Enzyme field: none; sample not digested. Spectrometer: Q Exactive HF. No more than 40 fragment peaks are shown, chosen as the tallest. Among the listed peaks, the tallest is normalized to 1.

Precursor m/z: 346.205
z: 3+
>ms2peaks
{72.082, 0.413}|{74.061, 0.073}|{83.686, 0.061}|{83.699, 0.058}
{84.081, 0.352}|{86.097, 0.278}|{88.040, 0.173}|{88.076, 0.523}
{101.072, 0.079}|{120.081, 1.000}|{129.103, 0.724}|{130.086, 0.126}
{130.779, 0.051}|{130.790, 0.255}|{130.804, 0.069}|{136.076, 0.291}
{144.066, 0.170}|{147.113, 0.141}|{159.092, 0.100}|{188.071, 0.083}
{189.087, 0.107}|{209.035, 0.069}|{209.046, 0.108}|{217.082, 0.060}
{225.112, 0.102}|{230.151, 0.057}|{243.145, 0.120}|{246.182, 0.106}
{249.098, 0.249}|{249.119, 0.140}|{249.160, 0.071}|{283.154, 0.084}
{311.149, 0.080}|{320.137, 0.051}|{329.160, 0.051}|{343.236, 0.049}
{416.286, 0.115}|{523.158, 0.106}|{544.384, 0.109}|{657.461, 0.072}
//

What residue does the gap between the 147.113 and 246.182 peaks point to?
The spacing comes out at 99.069. That corresponds to valine (V), residue mass 99.068.

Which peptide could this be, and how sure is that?
1. DTYLKGLVK - secure

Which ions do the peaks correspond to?
y(1)-H2O = 129.10; imm(V) = 72.08; imm(K-NH3) = 84.08; imm(Y) = 136.08; imm(L/I) = 86.10; a(1) = 88.04; y(1) = 147.11; y(1)-NH3 = 130.09; y(4) = 416.29; y(5) = 544.38; a(2) = 189.09; y(2) = 246.18; y(1)++ = 74.06; y(6) = 657.46; b(2) = 217.08

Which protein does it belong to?
Extended synaptotagmin-2 (ESYT2, A0FGR8), residues 401 to 409.

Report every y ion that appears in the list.
y1, y2, y4, y5 and y6.